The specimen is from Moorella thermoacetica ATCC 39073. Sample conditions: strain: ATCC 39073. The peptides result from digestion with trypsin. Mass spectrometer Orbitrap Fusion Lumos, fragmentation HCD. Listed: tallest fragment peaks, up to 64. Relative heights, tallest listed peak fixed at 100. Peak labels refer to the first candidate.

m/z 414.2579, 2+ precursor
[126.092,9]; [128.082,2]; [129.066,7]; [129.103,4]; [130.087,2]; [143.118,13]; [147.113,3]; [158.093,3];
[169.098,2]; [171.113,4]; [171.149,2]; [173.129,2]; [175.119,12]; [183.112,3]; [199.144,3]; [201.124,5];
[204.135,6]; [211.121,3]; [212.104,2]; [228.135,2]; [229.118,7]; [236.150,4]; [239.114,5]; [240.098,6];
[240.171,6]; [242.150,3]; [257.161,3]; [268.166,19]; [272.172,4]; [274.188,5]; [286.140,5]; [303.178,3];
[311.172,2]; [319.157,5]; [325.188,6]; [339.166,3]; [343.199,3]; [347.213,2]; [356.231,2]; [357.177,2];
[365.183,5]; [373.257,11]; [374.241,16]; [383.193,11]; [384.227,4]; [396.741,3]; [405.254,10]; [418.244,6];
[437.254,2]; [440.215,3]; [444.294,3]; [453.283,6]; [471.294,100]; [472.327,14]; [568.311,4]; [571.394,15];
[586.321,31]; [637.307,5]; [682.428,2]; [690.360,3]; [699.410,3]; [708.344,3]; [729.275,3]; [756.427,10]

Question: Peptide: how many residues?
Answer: Its length is 7 residues.

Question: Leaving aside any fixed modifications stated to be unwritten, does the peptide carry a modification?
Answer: No, none.

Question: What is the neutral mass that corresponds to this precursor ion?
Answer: The neutral mass is 826.501 Da, from (m/z − 1.00728) × 2.

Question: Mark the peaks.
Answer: y1-NH3 at 158.093, y1 at 175.119, b2-H2O at 239.114, b2-NH3 at 240.098, y2-NH3 at 257.161, y2 at 274.188, b3-NH3 at 339.166, y3-NH3 at 356.231, y3 at 373.257, prec-H2O²⁺ at 405.254, b4-H2O at 437.254, y4 at 472.327, y5 at 571.394, y6-NH3 at 682.428

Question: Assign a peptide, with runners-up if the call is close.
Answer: QQVVVVR - 99%